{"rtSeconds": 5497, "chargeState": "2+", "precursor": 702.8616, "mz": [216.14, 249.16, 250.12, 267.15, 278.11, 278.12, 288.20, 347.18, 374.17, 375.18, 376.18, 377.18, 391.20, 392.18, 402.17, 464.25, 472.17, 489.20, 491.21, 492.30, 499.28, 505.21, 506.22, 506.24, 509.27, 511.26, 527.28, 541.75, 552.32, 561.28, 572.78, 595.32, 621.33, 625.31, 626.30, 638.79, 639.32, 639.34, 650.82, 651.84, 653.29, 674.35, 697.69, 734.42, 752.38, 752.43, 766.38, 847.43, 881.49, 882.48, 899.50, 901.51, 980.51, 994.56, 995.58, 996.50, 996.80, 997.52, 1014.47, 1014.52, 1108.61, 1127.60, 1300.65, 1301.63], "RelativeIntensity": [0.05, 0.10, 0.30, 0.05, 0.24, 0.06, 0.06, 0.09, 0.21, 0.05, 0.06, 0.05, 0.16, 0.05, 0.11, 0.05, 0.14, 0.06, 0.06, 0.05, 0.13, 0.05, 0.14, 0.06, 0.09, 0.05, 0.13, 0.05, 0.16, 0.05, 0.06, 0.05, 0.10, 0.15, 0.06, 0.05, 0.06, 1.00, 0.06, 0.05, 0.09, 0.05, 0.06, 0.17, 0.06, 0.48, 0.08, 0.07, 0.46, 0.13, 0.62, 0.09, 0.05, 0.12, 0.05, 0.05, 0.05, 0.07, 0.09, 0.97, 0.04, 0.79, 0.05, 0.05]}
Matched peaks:
| m/z | ion |
|---|---|
| 288.20 | y(2) |
| 552.32 | y(4) |
| 639.34 | y(5) |
| 752.43 | y(6) |
| 899.50 | y(7) |
| 1014.52 | y(8) |
| 1127.60 | y(9) |
| 278.11 | b(2) |
| 391.20 | b(3) |
| 506.22 | b(4) |
| 653.29 | b(5) |
| 766.38 | b(6) |
| 621.33 | y(5)-18 |
| 734.42 | y(6)-18 |
| 881.49 | y(7)-18 |
| 882.48 | y(7)-17 |
| 374.17 | b(3)-17 |
| 250.12 | a(2) |
| 392.18 | int(YLD) |
First choice: NYLDFISTYLR
Conf.: very strong, 99%
Also possible: none close
Matched intensity: 67%
Bonds covered: 7 of 10
Order not shown by the fragments: N1-Y2, T8-Y9, L10-R11

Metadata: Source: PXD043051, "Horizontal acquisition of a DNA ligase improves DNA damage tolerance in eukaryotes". The sample derives from Adineta vaga. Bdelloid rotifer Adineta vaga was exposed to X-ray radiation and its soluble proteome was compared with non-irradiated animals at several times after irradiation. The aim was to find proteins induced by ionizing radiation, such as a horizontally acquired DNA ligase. The sample: material: whole animal soluble protein extract. enzyme=trypsin. Source instrument: timsTOF Pro.